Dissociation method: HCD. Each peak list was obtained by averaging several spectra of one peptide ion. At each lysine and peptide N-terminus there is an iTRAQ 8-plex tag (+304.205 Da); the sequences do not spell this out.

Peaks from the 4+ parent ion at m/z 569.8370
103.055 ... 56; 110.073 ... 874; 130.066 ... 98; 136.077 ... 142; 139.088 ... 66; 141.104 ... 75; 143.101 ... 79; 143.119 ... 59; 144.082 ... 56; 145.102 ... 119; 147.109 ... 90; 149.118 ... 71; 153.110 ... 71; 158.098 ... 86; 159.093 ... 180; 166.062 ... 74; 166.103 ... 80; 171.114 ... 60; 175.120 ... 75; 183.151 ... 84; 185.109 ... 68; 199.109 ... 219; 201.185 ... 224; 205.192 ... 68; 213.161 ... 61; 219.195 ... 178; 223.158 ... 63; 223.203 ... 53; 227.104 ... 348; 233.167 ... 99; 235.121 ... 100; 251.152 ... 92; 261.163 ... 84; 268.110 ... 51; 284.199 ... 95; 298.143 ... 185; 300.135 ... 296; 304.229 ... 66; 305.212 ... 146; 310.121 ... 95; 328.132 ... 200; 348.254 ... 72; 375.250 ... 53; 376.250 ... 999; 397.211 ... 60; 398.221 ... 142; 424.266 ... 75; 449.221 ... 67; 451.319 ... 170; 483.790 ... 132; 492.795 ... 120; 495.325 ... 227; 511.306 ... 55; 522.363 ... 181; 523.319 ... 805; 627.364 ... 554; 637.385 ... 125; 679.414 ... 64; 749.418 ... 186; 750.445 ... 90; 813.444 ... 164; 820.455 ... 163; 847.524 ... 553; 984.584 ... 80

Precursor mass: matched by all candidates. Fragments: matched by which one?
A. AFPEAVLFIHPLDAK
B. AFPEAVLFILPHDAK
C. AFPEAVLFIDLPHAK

AFPEAVLFIHPLDAK, labeled A.

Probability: 99%
Fragment ions:
m/z 110.073: immonium H
m/z 143.119: internal AV-CO
m/z 171.114: internal AV
m/z 199.109: internal PE-CO
m/z 213.161: internal VL
m/z 223.158: internal IH-CO
m/z 227.104: internal PE
m/z 233.167: internal LF-CO
m/z 235.121: internal HP
m/z 251.152: internal IH
m/z 261.163: internal LF
m/z 284.199: internal AVL
m/z 298.143: internal PEA
m/z 305.212: whole tag
m/z 348.254: a1
m/z 376.250: b1
m/z 397.211: internal PEAV
m/z 398.221: internal FIH
m/z 424.266: y5++
m/z 451.319: y1
m/z 483.790: y6-H2O++
m/z 492.795: y6++
m/z 495.325: a2
m/z 511.306: internal LFIH
m/z 522.363: y2
m/z 523.319: b2
m/z 637.385: y3
m/z 679.414: y9++
m/z 749.418: b4
m/z 820.455: b5
m/z 847.524: y5
m/z 984.584: y6